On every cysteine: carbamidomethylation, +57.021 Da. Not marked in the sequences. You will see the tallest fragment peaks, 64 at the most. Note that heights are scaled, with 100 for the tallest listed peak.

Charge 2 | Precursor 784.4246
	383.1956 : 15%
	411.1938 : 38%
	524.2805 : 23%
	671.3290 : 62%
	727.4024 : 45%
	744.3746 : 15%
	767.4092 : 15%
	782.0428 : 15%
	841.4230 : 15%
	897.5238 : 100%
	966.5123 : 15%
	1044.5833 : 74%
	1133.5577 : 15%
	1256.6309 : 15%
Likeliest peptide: [-17.0265]-QEGIIFIGPPSSAIR, probable, 90%
Explained intensity: 80%
Bonds covered: 4 of 14
From protein: Methylcrotonoyl-CoA carboxylase subunit alpha, mitochondrial (Mccc1, Q99MR8)
Position in protein: 140-154
Organism: Mus musculus
Residues whose order the peaks leave open: Q1-I4, I7-G8, P9-R15
Interpreted peaks: a4 (383.1956) | b4 (411.1938) | b5 (524.2805) | b6 (671.3290) | y7 (727.4024) | b7-NH3 (767.4092) | y9 (897.5238) | y10 (1044.5833)

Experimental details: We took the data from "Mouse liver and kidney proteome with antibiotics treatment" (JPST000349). organism=Mus musculus. The digesting enzyme was trypsin. The instrument used was TripleTOF 5600.